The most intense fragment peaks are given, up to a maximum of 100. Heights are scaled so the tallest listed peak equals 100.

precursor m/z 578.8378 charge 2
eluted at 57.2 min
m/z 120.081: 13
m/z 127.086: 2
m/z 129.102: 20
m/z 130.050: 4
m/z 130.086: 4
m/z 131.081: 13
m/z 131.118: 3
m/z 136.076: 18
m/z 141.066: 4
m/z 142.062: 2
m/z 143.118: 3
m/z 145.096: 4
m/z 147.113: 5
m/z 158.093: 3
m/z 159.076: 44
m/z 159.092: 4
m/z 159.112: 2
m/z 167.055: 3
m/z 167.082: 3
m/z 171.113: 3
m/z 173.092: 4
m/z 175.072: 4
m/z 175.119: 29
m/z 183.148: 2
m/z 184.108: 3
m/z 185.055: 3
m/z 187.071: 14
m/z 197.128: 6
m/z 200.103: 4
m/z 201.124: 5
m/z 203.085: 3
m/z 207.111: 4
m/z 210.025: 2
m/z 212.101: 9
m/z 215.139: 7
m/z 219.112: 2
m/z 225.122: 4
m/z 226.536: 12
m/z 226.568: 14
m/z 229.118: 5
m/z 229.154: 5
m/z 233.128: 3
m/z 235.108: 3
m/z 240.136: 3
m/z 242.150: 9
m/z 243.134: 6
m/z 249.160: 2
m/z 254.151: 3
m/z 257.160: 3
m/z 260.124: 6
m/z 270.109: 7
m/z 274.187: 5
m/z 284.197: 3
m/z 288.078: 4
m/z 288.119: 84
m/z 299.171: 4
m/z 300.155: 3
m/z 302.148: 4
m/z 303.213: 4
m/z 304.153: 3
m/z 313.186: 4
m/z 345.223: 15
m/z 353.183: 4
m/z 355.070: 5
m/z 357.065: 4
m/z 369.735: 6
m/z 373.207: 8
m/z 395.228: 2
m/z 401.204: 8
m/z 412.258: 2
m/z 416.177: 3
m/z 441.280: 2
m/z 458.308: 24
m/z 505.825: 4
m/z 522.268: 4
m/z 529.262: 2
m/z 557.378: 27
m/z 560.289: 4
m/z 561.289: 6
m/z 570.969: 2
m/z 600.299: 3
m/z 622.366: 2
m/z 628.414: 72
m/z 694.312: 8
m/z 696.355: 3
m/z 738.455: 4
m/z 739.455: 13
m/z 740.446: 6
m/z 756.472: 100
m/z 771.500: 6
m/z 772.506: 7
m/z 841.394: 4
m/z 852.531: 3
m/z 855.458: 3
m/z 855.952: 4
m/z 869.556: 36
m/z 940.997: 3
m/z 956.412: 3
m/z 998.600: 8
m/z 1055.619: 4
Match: TGEIQAVIAVR
Probability correct: 0.99
Modified residues: none; Precursor mass error: -0.1 ppm; Intensity explained: 65%; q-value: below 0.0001; Source protein: Dinitrogenase iron-molybdenum cofactor biosynthesis domain-containing protein (Ferpe_1872, H9UEH8); Organism: Fervidobacterium pennivorans
Matched peaks: 131.081 [a2]; 141.066 [b2-H2O]; 143.118 [internal AV-CO]; 158.093 [y1-NH3]; 159.076 [b2]; 171.113 [internal AV]; 175.119 [y1]; 187.071 [internal GE]; 200.103 [internal QA]; 215.139 [internal EI-CO]; 225.122 [internal EI-H2O]; 242.150 [internal IQ]; 243.134 [internal EI]; 257.160 [y2-NH3]; 260.124 [a3]; 270.109 [b3-H2O]; 274.187 [y2]; 284.197 [internal AVI]; 288.119 [b3]; 299.171 [internal QAV]; 300.155 [internal GEI]; 313.186 [internal IQA]; 345.223 [y3]; 373.207 [a4]; 401.204 [b4]; 412.258 [internal IQAV]; 441.280 [y4-NH3]; 458.308 [y4]; 529.262 [b5]; 557.378 [y5]; 600.299 [b6]; 628.414 [y6]; 756.472 [y7]; 852.531 [y8-NH3]; 869.556 [y8]; 998.600 [y9]; 1055.619 [y10]

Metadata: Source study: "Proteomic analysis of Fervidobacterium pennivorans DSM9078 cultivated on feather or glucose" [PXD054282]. The sample material stems from Fervidobacterium pennivorans DSM 9078. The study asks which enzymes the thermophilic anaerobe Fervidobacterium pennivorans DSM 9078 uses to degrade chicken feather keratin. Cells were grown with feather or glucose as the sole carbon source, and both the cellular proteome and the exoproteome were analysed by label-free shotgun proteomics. Sample conditions: strain: DSM 9078; genome: CP003260. Protein cleavage by trypsin. Data were collected on Orbitrap Exploris 480.